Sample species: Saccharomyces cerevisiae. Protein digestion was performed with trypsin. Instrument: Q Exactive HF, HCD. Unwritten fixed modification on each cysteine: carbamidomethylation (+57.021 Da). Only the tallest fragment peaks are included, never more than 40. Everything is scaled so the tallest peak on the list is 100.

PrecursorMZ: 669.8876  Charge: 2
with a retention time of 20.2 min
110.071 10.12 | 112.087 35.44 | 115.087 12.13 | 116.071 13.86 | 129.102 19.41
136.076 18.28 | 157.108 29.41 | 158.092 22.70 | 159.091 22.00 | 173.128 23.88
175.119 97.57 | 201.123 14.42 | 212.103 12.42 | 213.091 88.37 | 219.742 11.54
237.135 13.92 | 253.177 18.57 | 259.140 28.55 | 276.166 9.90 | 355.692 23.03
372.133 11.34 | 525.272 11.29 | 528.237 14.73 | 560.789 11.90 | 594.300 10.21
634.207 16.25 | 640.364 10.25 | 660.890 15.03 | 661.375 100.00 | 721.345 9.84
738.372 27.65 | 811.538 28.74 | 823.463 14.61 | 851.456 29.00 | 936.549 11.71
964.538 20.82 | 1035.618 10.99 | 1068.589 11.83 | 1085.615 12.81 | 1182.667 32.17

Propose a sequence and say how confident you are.
RPNCPIILVTR
Reliability: confident, 99%

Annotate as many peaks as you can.
661.375 = precursor-NH3++, 175.119 = y1, 112.087 = Imm-R-NH3, 1182.667 = y10, 157.108 = y1-H2O, 851.456 = b7, 811.538 = y7, 259.140 = y2-NH3, 738.372 = b6, 173.128 = int. VT-CO, 158.092 = y1-NH3, 964.538 = b8, 528.237 = b4, 823.463 = a7, 201.123 = int. VT, 237.135 = b2-NH3, 1085.615 = y9, 212.103 = int. PN, 1068.589 = y9-NH3, 936.549 = a8, 372.133 = int. PNC, 276.166 = y2, 721.345 = b6-NH3

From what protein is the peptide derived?
Pyruvate kinase 1 (CDC19, P00549), residues 415 to 425.

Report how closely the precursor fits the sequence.
A theoretical m/z of 669.8874 puts the error at +0.4 ppm.

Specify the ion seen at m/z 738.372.
At m/z 738.372: b6, corresponding to the first 6 residues (RPNCPI), charge 1+.

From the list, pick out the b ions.
b4, b6, b7 and b8.